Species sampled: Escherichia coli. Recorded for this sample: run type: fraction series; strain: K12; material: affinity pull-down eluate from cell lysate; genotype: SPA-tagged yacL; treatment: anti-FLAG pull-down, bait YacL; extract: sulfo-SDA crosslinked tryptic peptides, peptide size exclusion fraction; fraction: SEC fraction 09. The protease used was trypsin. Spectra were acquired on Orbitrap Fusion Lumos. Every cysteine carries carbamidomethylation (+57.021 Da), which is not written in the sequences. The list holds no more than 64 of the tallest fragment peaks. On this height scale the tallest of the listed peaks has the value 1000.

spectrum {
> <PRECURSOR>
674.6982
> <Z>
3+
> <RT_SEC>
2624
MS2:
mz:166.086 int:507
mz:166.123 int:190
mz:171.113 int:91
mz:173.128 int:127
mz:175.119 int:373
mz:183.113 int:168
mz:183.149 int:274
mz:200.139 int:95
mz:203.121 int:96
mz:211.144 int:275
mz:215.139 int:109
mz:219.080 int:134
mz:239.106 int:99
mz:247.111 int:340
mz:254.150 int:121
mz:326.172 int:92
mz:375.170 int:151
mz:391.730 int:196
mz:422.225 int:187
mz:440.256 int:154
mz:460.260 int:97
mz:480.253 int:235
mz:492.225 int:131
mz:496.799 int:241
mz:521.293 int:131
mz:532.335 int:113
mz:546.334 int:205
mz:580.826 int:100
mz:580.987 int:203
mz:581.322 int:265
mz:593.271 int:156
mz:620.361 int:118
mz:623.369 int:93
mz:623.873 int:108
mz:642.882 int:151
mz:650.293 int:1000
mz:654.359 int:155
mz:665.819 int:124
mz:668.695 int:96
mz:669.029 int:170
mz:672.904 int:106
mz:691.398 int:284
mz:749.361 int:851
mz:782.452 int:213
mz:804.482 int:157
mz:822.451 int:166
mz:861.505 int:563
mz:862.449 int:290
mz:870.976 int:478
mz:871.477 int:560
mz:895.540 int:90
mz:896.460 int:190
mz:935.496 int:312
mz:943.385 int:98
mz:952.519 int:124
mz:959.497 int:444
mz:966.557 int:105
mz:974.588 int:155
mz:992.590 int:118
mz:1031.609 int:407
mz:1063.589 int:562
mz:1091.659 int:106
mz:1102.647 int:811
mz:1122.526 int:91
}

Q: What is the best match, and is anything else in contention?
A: (-17.03)-QAVPTLRADKPLVGTGMER 99%

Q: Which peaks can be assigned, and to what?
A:
| m/z | ion |
|---|---|
| 175.119 | y1 |
| 492.225 | y4 |
| 593.271 | y5 |
| 650.293 | y6 |
| 749.361 | y7 |
| 862.449 | y8 |
| 959.497 | y9 |
| 822.451 | y15^2+ |
| 870.976 | y16^2+ |
| 580.987 | y16^3+ |
| 935.496 | b9 |
| 1063.589 | b10 |
| 580.826 | b11^2+ |
| 254.150 | a3 |
| 668.695 | p-18^3+ |
| 669.029 | p-17^3+ |
| 654.359 | int PTLRAD |
| 581.322 | y16^3+ M+1 |
| 871.477 | y16^2+ M+1 |